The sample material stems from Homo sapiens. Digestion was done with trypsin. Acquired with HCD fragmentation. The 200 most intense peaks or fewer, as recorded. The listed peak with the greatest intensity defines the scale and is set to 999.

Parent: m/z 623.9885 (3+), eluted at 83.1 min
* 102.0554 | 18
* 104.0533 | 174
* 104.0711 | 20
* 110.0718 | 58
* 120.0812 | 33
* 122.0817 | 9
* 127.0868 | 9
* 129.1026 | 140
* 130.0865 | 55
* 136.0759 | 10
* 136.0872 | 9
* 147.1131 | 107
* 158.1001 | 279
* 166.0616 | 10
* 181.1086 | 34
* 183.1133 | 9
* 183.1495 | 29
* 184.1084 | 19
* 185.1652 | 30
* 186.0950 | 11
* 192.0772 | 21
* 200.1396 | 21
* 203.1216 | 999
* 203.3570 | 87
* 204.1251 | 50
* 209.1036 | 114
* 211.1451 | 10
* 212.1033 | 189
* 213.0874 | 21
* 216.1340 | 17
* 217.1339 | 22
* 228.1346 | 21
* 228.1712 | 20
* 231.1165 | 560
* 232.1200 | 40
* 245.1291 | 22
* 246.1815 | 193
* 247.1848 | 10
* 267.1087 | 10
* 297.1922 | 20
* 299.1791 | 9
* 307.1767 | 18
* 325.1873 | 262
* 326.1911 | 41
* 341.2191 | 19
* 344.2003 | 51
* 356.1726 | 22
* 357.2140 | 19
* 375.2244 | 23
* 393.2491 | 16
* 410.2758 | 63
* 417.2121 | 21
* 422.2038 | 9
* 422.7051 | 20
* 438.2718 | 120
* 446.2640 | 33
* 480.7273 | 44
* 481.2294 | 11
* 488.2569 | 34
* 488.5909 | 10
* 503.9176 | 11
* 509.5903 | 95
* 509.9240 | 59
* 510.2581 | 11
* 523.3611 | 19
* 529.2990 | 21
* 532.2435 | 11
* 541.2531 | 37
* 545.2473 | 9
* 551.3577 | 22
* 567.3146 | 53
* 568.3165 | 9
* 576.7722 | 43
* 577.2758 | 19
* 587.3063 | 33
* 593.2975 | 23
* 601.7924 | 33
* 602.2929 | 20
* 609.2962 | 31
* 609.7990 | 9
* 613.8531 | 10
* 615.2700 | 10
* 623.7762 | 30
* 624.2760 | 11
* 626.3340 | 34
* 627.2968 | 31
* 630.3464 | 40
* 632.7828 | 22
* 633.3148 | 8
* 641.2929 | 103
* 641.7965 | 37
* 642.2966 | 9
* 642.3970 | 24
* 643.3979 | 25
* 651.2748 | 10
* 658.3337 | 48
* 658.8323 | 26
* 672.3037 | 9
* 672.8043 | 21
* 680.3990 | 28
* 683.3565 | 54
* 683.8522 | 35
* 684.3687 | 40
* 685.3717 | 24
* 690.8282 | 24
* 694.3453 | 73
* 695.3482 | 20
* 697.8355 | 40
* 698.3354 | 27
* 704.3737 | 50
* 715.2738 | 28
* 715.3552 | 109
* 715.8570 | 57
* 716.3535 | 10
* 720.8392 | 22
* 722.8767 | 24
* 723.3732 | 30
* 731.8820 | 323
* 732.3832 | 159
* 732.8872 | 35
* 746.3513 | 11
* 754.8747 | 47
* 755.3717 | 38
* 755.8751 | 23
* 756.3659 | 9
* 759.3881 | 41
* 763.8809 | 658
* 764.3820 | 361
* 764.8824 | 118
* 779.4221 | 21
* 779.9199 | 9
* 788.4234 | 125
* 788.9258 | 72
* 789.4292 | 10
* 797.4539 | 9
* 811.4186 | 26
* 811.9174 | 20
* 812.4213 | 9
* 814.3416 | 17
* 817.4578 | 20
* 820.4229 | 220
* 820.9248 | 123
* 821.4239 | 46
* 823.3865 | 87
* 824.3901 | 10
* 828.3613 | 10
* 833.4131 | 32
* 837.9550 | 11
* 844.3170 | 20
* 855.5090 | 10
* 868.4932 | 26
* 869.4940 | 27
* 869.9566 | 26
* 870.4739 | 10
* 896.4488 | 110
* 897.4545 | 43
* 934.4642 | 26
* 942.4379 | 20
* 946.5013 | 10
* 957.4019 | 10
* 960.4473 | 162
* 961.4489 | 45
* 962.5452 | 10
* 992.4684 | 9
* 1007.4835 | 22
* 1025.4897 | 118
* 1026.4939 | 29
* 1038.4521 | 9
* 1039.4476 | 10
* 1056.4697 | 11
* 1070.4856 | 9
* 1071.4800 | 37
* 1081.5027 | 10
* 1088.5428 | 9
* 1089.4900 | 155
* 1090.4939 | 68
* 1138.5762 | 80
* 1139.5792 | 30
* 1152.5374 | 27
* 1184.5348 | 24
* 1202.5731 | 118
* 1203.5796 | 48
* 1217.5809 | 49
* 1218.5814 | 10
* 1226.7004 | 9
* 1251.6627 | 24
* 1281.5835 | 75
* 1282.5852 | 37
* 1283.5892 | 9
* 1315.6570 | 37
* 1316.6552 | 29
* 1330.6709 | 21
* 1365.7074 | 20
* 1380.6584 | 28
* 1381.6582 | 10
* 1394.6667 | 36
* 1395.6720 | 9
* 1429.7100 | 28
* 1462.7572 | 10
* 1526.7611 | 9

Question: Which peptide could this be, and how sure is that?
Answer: MVLPNLLEHETM(ox)AEVK (very high)

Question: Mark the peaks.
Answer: y1 = 147.1131, y2 = 246.1815, y3 = 375.2244, y4 = 446.2640, y5 = 593.2975, y6 = 694.3453, y7 = 823.3865, y8 = 960.4473, y8++ = 480.7273, y9 = 1089.4900, y9++ = 545.2473, y10 = 1202.5731, y10++ = 601.7924, y11 = 1315.6570, y11++ = 658.3337, y12 = 1429.7100, y12++ = 715.3552, y13 = 1526.7611, y13++ = 763.8809, y13+++ = 509.5903, y14++ = 820.4229, y15++ = 869.9566, b2 = 231.1165, b3 = 344.2003, y1-H2O = 129.1026, y1-NH3 = 130.0865, y2-H2O = 228.1712, y3-H2O = 357.2140, y5-CH4SO = 529.2990, y6-CH4SO = 630.3464, y7-CH4SO = 759.3881, y8-CH4SO = 896.4488, y8-H2O = 942.4379, y9-CH4SO = 1025.4897, y9-H2O = 1071.4800, y10-CH4SO = 1138.5762, y11-CH4SO = 1251.6627, y11-CH4SO++ = 626.3340, y12-CH4SO = 1365.7074, y12-CH4SO++ = 683.3565, y13-CH4SO = 1462.7572, y13-CH4SO++ = 731.8820, y13-H2O++ = 754.8747, y14-CH4SO++ = 788.4234, y14-H2O++ = 811.4186, y15-CH4SO++ = 837.9550, a2 = 203.1216, internal LP-CO = 183.1495, internal PN-CO = 184.1084, internal NL-CO = 200.1396, internal LP = 211.1451, internal PN = 212.1033, internal NL = 228.1346, internal EH = 267.1087, internal LPN = 325.1873, internal NLL = 341.2191, internal LPNL = 438.2718, internal PNLLE = 567.3146, internal PNLLEH = 704.3737, immonium E = 102.0554, immonium M = 104.0533, immonium H = 110.0718, a2 iso1 = 204.1251, b2 iso1 = 232.1200, y2 iso1 = 247.1848, internal LPN iso1 = 326.1911, y8++ iso1 = 481.2294, y13+++ iso1 = 509.9240, y13+++ iso2 = 510.2581, internal PNLLE iso1 = 568.3165, y10++ iso1 = 602.2929, y11++ iso1 = 658.8323, y12-CH4SO++ iso1 = 683.8522, y6 iso1 = 695.3482, y12++ iso1 = 715.8570, y12++ iso2 = 716.3535, y13-CH4SO++ iso1 = 732.3832, y13-CH4SO++ iso2 = 732.8872, y13-H2O++ iso1 = 755.3717, y13-H2O++ iso2 = 755.8751, y13++ iso1 = 764.3820, y13++ iso2 = 764.8824, y14-CH4SO++ iso1 = 788.9258, y14-CH4SO++ iso2 = 789.4292, y14-H2O++ iso1 = 811.9174, y14-H2O++ iso2 = 812.4213, y14++ iso1 = 820.9248, y14++ iso2 = 821.4239, y7 iso1 = 824.3901, y8-CH4SO iso1 = 897.4545, y8 iso1 = 961.4489, y9-CH4SO iso1 = 1026.4939, y9 iso1 = 1090.4939, y10-CH4SO iso1 = 1139.5792, y10 iso1 = 1203.5796, y11 iso1 = 1316.6552